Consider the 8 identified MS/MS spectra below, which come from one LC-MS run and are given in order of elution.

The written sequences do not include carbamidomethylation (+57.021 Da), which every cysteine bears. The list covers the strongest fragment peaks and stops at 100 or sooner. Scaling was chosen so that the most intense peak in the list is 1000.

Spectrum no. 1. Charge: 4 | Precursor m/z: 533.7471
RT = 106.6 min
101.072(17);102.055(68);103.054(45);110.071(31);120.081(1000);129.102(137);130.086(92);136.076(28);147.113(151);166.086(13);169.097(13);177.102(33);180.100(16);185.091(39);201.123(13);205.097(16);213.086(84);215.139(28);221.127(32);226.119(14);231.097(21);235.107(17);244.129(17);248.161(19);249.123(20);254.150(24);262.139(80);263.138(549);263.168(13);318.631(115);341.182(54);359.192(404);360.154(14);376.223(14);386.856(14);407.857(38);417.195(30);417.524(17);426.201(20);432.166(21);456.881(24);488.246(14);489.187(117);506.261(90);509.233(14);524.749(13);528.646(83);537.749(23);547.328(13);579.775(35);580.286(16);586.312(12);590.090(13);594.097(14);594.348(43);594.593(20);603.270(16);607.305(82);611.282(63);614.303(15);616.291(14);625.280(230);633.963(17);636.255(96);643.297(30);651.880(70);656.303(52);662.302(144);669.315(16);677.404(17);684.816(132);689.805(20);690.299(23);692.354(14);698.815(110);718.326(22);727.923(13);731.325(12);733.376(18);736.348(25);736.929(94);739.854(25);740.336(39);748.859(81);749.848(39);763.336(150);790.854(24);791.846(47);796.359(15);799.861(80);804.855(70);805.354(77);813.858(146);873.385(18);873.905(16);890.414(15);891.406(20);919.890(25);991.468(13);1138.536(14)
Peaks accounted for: y1 +K at 147.113, y2 +D at 262.139, y3 +P at 359.192, y3++ at 180.100, y4 +F at 506.261, y5 +T at 607.305, y6 +E at 736.348, y12++ at 748.859, y15+++ +CRD at 643.297, y16+++ +G at 662.302, b2 +FG at 205.097, b5 +CRD at 636.255, b5++ at 318.631, b10++ at 625.280, b11++ +F at 698.815, b12++ +E at 763.336, b13++ +T at 813.858, y1-H2O at 129.102, y1-NH3 at 130.086, y2-H2O at 244.129, y3-H2O at 341.182, y4-H2O at 488.246, y12-H2O++ at 739.854, b11-H2O++ at 689.805, b11-NH3++ at 690.299, b13-H2O++ at 804.855, b13-NH3++ at 805.354, a2 at 177.102, int(DP-CO) at 185.091, int(DP) at 213.086, int(TF-CO) at 221.127, int(ET) at 231.097, int(TF) at 249.123, int(FPD) at 360.154, int(CRD) at 432.166, int(GCRD) at 489.187, int(PVRTC) at 614.303, Imm-E at 102.055, Imm-F at 120.081
Suggested sequence: FGCRDPVRTCFETFPDK
Reliability: very high, 99%

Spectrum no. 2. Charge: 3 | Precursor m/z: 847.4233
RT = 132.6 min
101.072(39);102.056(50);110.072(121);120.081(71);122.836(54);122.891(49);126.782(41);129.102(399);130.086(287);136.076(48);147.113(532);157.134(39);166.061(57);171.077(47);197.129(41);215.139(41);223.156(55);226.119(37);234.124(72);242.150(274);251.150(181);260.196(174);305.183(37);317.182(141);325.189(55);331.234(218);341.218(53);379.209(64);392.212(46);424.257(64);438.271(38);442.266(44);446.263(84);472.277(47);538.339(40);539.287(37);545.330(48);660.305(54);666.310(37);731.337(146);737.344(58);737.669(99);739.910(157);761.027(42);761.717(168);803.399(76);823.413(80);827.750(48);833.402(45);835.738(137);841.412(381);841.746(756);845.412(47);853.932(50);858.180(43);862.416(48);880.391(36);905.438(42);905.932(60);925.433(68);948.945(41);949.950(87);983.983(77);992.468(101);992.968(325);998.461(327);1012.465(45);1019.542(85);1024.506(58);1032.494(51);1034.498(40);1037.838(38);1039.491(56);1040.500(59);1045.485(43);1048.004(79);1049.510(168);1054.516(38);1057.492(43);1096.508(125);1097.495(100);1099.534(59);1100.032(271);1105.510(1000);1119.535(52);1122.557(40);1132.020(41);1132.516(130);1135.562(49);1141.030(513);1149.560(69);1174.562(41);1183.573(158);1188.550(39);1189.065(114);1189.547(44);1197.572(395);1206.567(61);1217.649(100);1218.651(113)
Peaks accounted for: y1 +K at 147.113, y2 +L at 260.196, y3 +A at 331.234, y4 +D at 446.263, y5 +V at 545.330, y10 at 1135.562, y19+++ at 761.717, b13++ at 803.399, b14++ +T at 853.932, b16++ +CE at 998.461, b17++ +V at 1048.004, b18++ +D at 1105.510, b19++ +A at 1141.030, b20++ +L at 1197.572, y1-H2O at 129.102, y1-NH3 at 130.086, b8-H2O at 1032.494, b14-NH3++ at 845.412, b15-NH3++ at 925.433, b17-NH3++ at 1039.491, b18-H2O++ at 1096.508, b19-H2O++ at 1132.020, b19-NH3++ at 1132.516, b20-NH3++ at 1189.065, a1 at 101.072, p-H2O+++ at 841.412, p-NH3+++ at 841.746, int(LT-H2O) at 197.129, int(LT) at 215.139, Imm-E at 102.056, Imm-Y at 136.076
Suggested sequence: QESTEYRRQVQSLTCEVDALK
Reliability: high, 90%

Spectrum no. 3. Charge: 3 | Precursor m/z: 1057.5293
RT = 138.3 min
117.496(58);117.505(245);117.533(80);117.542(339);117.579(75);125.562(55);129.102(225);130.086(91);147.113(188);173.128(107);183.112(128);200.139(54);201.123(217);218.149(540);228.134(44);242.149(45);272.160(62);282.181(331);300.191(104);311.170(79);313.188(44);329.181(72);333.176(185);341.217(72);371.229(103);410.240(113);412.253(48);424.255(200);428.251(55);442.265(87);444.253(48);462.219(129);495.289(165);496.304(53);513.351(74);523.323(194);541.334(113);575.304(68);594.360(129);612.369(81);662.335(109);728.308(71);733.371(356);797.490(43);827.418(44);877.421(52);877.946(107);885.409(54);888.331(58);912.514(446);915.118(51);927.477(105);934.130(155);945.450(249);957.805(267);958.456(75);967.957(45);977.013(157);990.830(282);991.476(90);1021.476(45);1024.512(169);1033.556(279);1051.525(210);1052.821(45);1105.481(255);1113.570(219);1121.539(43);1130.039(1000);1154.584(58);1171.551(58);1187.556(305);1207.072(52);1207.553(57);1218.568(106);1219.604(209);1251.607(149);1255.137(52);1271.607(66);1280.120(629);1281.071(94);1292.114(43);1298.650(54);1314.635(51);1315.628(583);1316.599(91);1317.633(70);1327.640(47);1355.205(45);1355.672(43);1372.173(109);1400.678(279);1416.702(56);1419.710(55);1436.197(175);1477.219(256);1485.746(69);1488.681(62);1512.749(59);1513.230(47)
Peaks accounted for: y1 +K at 147.113, y2 +A at 218.149, y3 +D at 333.176, y4 +E at 462.219, y5 +L at 575.304, y6 +S at 662.335, y7 +A at 733.371, y9 +PD at 945.450, y10 +C at 1105.481, y11 +I at 1218.568, y12 +V at 1317.633, y13 +V at 1416.702, y17++ at 967.957, y20++ +PVQ at 1130.039, y21++ +D at 1187.556, y22++ +K at 1251.607, y23++ +G at 1280.120, y24++ +A at 1315.628, y25++ +L at 1372.173, y26++ +G at 1400.678, y27++ +A at 1436.197, y27+++ at 957.805, y28++ +V at 1485.746, y28+++ at 990.830, y29+++ +T at 1024.512, b2 +VT at 201.123, b3 +V at 300.191, b4 +A at 371.229, b5 +G at 428.251, b6 +L at 541.334, b7 +A at 612.369, b9 +GK at 797.490, b10 +D at 912.514, b17++ at 877.946, b18++ +V at 927.477, b19++ +V at 977.013, b20++ +I at 1033.556, b21++ +C at 1113.570, b23++ +PD at 1219.604, b24++ +A at 1255.137, b25++ +S at 1298.650, b27++ +LE at 1419.710, b28++ +D at 1477.219, b29++ +A at 1512.749, y1-H2O at 129.102, y1-NH3 at 130.086, y2-H2O at 200.139, y23-NH3++ at 1271.607, b2-H2O at 183.112, b3-H2O at 282.181, b5-H2O at 410.240, b6-H2O at 523.323, b7-H2O at 594.360, a2 at 173.128, p-H2O+++ at 1051.525, int(VQ) at 228.134, int(AGL) at 242.149, int(TVA) at 272.160, int(AGLA) at 313.188, int(TVAG) at 329.181, int(VAGL) at 341.217
Suggested sequence: VTVAGLAGKDPVQCSRDVVICPDASLEDAK
Reliability: very high, 99%

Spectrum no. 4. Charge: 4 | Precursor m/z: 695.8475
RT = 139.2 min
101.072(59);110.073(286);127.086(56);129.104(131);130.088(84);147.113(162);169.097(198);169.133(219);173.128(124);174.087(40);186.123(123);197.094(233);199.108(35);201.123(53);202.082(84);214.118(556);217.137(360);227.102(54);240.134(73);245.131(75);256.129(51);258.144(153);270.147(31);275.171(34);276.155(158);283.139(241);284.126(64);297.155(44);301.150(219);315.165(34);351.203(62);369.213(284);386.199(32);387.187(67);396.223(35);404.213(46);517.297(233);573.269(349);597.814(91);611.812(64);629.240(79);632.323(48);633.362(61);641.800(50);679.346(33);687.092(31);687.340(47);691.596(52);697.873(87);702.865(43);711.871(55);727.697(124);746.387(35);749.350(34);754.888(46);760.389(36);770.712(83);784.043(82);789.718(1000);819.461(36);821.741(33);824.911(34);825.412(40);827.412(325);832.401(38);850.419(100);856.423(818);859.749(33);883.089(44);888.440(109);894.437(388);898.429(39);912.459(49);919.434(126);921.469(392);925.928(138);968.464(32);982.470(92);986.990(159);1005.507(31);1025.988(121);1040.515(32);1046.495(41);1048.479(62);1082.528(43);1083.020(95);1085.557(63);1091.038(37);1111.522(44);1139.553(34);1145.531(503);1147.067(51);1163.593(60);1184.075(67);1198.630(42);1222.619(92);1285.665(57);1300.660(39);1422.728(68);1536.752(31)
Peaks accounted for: y1 +K at 147.113, y2 +E at 276.155, y3 +Q at 404.213, y4 +L at 517.297, y5 +D at 632.323, y7 +AE at 832.401, y8 +S at 919.434, y9 +E at 1048.479, y10 +P at 1145.531, y10++ at 573.269, y11++ +H at 641.800, y13++ +QS at 749.350, y18++ at 1040.515, y19++ +T at 1091.038, y19+++ at 727.697, y20+++ +E at 770.712, y21++ +G at 1184.075, y21+++ at 789.718, y22+++ +L at 827.412, y23+++ +S at 856.423, y24+++ +N at 894.437, b2 +VN at 214.118, b3 +S at 301.150, y1-NH3 at 130.088, y2-H2O at 258.144, y3-H2O at 386.199, y3-NH3 at 387.187, y19-NH3++ at 1082.528, b2-NH3 at 197.094, b3-H2O at 283.139, b3-NH3 at 284.126, b4-H2O at 396.223, b13-NH3++ at 697.873, a2 at 186.123, p-NH3++++ at 691.596, int(SL-CO) at 173.128, int(NS-CO) at 174.087, int(PE-CO) at 199.108, int(SL) at 201.123, int(NS) at 202.082, int(PE) at 227.102, int(NSL-H2O) at 297.155, int(NSL) at 315.165, int(PESAED) at 629.240, Imm-H at 110.073
Suggested sequence: VNSLGETAERLIQSHPESAEDLQEK
Reliability: very high, 99%

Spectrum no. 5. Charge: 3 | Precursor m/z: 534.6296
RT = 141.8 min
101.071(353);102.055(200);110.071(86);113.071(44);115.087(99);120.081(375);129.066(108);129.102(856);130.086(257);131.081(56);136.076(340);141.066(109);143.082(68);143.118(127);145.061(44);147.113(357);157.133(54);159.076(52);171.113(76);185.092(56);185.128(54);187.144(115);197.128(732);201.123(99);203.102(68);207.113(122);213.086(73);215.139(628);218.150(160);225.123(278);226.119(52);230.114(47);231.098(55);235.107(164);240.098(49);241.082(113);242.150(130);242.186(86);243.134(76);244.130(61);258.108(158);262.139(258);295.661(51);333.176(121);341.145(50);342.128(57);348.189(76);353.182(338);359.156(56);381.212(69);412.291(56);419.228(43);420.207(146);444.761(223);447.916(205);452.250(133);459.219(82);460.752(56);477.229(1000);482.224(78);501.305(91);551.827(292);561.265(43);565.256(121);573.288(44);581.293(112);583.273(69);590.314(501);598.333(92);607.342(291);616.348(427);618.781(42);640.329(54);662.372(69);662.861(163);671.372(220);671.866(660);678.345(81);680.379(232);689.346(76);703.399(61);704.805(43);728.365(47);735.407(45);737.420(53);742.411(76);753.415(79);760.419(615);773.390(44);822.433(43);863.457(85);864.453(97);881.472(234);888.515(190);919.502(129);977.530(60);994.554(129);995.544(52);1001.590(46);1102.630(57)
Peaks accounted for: y1 +K at 147.113, y2 +D at 262.139, y3 +A at 333.176, y4 +S at 420.207, y5 +G at 477.229, y6 +L at 590.314, y6++ at 295.661, y7 +L at 703.399, y8 +G at 760.419, y9 +K at 888.515, y9++ at 444.761, y10 +L at 1001.590, y10++ at 501.305, y11++ +T at 551.827, y12++ +E at 616.348, y13++ +Q at 680.379, b2 +EL at 243.134, y1-H2O at 129.102, y1-NH3 at 130.086, y2-H2O at 244.130, y5-H2O at 459.219, y5-H2O++ at 230.114, y6-NH3 at 573.288, y8-H2O at 742.411, y12-H2O++ at 607.342, y13-H2O++ at 671.372, y13-NH3++ at 671.866, b2-H2O at 225.123, b3-H2O at 353.182, b4-H2O at 482.224, b5-H2O at 583.273, b8-H2O at 881.472, b9-H2O at 994.554, b9-NH3 at 995.544, a1 at 102.055, a2 at 215.139, int(SA-CO) at 131.081, int(SA-H2O) at 141.066, int(GL-CO) at 143.118, int(GS) at 145.061, int(SA) at 159.076, int(GL) at 171.113, int(ET-CO) at 203.102, int(ET-H2O) at 213.086, int(ET) at 231.098, int(QE-H2O) at 240.098, int(LQ) at 242.150, int(LK) at 242.186, int(QE) at 258.108, int(QET-H2O) at 341.145, int(QET) at 359.156, int(LKGL) at 412.291, Imm-Q at 101.071
Suggested sequence: ELQETLKGLLGSADK
Reliability: very high, 99%

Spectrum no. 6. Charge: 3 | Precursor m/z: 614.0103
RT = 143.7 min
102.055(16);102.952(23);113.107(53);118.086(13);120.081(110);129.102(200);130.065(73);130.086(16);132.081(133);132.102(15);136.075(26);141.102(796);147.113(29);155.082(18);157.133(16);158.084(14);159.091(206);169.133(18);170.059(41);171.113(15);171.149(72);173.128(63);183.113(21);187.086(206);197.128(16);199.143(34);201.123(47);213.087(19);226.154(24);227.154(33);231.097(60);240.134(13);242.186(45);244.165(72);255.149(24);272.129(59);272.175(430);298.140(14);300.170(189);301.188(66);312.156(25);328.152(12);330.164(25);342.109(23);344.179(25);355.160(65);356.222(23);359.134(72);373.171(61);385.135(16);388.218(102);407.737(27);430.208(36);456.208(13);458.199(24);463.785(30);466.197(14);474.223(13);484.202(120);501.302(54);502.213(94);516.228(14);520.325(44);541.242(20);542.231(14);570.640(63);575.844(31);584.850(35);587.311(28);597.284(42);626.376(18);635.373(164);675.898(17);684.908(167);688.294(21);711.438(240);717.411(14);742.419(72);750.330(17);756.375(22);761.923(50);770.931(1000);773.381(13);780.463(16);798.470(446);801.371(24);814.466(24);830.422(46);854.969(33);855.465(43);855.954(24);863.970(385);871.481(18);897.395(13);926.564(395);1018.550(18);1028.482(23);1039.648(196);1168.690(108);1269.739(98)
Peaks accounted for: y1 +K at 147.113, y2 +P at 244.165, y3 +G at 301.188, y4 +S at 388.218, y5 +L at 501.302, y7 +PI at 711.438, y7++ at 356.222, y8 +S at 798.470, y9 +K at 926.564, y9++ at 463.785, y10 +I at 1039.648, y10++ at 520.325, y11 +E at 1168.690, y11++ at 584.850, y12 +T at 1269.739, y12++ at 635.373, y13++ +V at 684.908, y14++ +D at 742.419, y15++ +G at 770.931, y16++ +W at 863.970, b2 +LW at 300.170, b7 at 801.371, y1-H2O at 129.102, y1-NH3 at 130.086, y2-H2O at 226.154, y8-H2O at 780.463, y11-H2O++ at 575.844, y13-H2O++ at 675.898, y16-H2O++ at 854.969, y16-NH3++ at 855.465, a2 at 272.175, a7 at 773.381, int(GP) at 155.082, int(VT-CO) at 173.128, int(VT-H2O) at 183.113, int(VT) at 201.123, int(TE-H2O) at 213.087, int(TE) at 231.097, int(IK) at 242.186, int(VTE-H2O) at 312.156, int(VTE) at 330.164, int(TEI) at 344.179, int(WGD) at 359.134, int(GDVT) at 373.171, int(WGDV) at 458.199, Imm-E at 102.055, Imm-W at 159.091
Suggested sequence: LWGDVTEIKSPILSGPK
Reliability: very high, 99%

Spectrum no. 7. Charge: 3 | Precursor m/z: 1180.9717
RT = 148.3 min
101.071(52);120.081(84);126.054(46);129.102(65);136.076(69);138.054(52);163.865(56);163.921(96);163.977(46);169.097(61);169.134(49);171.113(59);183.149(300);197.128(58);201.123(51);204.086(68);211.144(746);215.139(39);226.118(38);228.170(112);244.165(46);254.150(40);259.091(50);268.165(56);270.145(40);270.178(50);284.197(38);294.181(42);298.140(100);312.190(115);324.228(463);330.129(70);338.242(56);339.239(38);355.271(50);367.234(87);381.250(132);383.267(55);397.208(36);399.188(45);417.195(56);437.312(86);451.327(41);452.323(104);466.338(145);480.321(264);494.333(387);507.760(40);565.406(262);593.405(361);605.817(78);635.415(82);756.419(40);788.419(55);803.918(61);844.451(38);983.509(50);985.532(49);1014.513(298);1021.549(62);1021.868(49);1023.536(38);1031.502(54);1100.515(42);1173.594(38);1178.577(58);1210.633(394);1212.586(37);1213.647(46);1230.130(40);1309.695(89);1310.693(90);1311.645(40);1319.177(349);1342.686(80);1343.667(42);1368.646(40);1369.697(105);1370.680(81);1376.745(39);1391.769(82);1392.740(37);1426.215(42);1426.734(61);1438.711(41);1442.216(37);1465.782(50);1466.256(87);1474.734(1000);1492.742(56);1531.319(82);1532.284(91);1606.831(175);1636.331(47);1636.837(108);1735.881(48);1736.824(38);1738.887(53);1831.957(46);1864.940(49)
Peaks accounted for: y6 at 788.419, y8 +PE at 1014.513, y8++ at 507.760, y10 +PV at 1210.633, y10++ at 605.817, y11 +V at 1309.695, y14 +PAE at 1606.831, y14++ at 803.918, y15 +E at 1735.881, y16 +E at 1864.940, y21++ at 1178.577, y24++ +PAI at 1319.177, y25++ +T at 1369.697, y26++ +L at 1426.215, y27++ +P at 1474.734, y28++ +L at 1531.319, b2 +LG at 171.113, b3 +V at 270.178, b4 +P at 367.234, b5 +L at 480.321, b6 +L at 593.405, y1-H2O at 129.102, y13-NH3 at 1492.742, y27-H2O++ at 1465.782, y27-NH3++ at 1466.256, a4 at 339.239, a5 at 452.323, a6 at 565.406, int(GVP) at 254.150, int(TPA) at 270.145, int(PVP) at 294.181, int(EPA) at 298.140, int(PLT) at 312.190, int(PLL) at 324.228, int(PAEV) at 397.208, int(LLPL) at 437.312, int(PLLPLT) at 635.415, Imm-Q at 101.071, Imm-Y at 136.076, y11 isotope at 1310.693
Suggested sequence: LGVPLLPLTPAIYTGAVEEPAEVPVPEQGWRNK
Reliability: very high, 99%

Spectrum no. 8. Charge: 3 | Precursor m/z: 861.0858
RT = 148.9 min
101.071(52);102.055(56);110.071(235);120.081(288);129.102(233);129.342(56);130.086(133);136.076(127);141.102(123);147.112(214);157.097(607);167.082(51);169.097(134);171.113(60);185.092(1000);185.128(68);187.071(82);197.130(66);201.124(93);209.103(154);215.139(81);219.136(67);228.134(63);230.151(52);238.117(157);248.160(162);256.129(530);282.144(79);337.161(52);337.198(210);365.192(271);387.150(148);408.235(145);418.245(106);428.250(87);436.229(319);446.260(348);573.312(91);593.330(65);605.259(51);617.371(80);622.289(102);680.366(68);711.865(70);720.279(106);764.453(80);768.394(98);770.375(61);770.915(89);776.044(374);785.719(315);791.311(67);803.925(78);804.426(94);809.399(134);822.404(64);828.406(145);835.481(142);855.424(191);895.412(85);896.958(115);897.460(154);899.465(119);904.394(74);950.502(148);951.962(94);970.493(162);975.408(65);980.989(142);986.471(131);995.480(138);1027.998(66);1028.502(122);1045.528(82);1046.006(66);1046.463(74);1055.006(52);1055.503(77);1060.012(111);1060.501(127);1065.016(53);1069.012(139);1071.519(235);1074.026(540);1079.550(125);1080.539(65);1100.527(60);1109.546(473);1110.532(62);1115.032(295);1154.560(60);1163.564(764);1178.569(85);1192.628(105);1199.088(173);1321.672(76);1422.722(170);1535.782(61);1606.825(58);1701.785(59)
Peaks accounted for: y1 +K at 147.112, y5 at 617.371, y6 +F at 764.453, y7 +A at 835.481, y7++ at 418.245, y8 +D at 950.502, y9 +E at 1079.550, y10 +L at 1192.628, y11 +E at 1321.672, y12 +T at 1422.722, y12++ at 711.865, y13 +I at 1535.782, y13++ at 768.394, y14 +A at 1606.825, y14++ at 803.925, y16++ +AD at 896.958, y17++ +F at 970.493, y18++ +D at 1027.998, y19++ +S at 1071.519, y20++ +S at 1115.032, y21++ +P at 1163.564, y21+++ at 776.044, y22++ +A at 1199.088, b2 +SP at 185.092, b3 +A at 256.129, b10 at 975.408, y1-H2O at 129.102, y1-NH3 at 130.086, y21-H2O++ at 1154.560, b2-H2O at 167.082, b3-H2O at 238.117, a2 at 157.097, a3 at 228.134, p-NH3+++ at 855.424, int(PA-CO) at 141.102, int(PA) at 169.097, int(AI) at 185.128, int(AD) at 187.071, int(IT-H2O) at 197.130, int(IT) at 215.139, int(PSSD) at 387.150, int(PSSDFA) at 605.259, Imm-Q at 101.071, Imm-E at 102.055, Imm-F at 120.081, y14++ isotope at 804.426, y16++ isotope at 897.460, y18++ isotope at 1028.502
Suggested sequence: SPAPSSDFADAITELEDAFSRQVK
Reliability: very high, 99%

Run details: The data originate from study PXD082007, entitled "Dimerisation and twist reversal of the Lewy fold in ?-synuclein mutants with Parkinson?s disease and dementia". Origin (species): Homo sapiens. Conditions of this sample: material: brain; extract: sarkosyl-insoluble fraction; method: label-free LC-MS/MS, Q Exactive Plus. The digesting enzyme was trypsin. The method of fragmentation was HCD.